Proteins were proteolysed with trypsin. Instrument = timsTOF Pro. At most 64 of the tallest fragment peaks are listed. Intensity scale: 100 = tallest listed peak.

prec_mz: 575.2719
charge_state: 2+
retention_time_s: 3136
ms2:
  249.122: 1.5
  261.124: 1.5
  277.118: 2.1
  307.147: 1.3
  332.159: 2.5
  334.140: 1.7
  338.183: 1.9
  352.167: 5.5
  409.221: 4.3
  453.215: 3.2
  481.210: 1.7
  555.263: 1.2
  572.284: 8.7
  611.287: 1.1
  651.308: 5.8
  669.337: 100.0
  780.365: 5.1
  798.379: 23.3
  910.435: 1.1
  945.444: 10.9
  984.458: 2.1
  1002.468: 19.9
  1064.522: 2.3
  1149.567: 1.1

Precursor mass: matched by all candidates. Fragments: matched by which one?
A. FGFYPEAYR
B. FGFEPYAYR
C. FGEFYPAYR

B, that is, FGFEPYAYR.

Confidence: 0.99
Ion assignments:
m/z 249.122: int. FE-CO
m/z 261.124: int. PY
m/z 277.118: int. FE
m/z 332.159: int. PYA
m/z 334.140: int. GFE
m/z 338.183: y2
m/z 352.167: b3
m/z 409.221: y3
m/z 453.215: a4
m/z 481.210: b4
m/z 555.263: y4-NH3
m/z 572.284: y4
m/z 669.337: y5
m/z 780.365: y6-H2O
m/z 798.379: y6
m/z 945.444: y7
m/z 984.458: y8-H2O
m/z 1002.468: y8